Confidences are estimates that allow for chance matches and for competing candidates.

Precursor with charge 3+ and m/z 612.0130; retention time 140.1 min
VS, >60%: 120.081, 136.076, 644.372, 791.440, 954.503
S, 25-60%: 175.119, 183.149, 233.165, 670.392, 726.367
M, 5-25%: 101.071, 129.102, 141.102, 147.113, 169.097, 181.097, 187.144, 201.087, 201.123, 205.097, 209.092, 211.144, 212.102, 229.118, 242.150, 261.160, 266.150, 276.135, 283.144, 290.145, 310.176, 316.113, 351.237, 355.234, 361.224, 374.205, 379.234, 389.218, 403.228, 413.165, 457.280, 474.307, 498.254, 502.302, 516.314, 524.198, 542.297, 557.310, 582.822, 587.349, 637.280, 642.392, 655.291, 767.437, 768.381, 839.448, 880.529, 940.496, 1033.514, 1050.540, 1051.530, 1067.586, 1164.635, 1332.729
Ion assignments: 175.119 (y1) | 290.145 (y2) | 403.228 (y3) | 516.314 (y4) | 587.349 (y5) | 644.372 (y6) | 791.440 (y7) | 954.503 (y8) | 1067.586 (y9) | 1164.635 (y10) | 582.822 (y10(2+)) | 1332.729 (y12) | 261.160 (b2) | 389.218 (b4) | 502.302 (b5) | 670.392 (b7) | 767.437 (b8) | 880.529 (b9) | 233.165 (a2) | 361.224 (a4) | 474.307 (a5) | 642.392 (a7) | 141.102 (int. PA-CO) | 169.097 (int. PA) | 183.149 (int. IP-CO) | 201.123 (int. ID-CO) | 205.097 (int. FG) | 211.144 (int. IP) | 229.118 (int. ID) | 242.150 (int. AGI) | 266.150 (int. PAP) | 276.135 (int. FAG) | 355.234 (int. GALI) | 374.205 (int. PIY) | 379.234 (int. IPAP) | 542.297 (int. PAPIY) | 120.081 (imm(F)) | 136.076 (imm(Y))
Proposed sequence: LFAGIPAPIYFGALIDR - 0.75 / IFAGIPAPIYFGALIDR - 0.25
Leucine and isoleucine cannot be told apart here.
Observed mass: 1833.017 Da

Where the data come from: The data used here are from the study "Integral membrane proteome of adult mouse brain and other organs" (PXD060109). Sample source (organism): Mus musculus. Sample conditions: genotype: wild type; material: kidney; extract: integral membrane fraction (carbonate-extracted); time: adult. The peptides come from proteins digested with trypsin.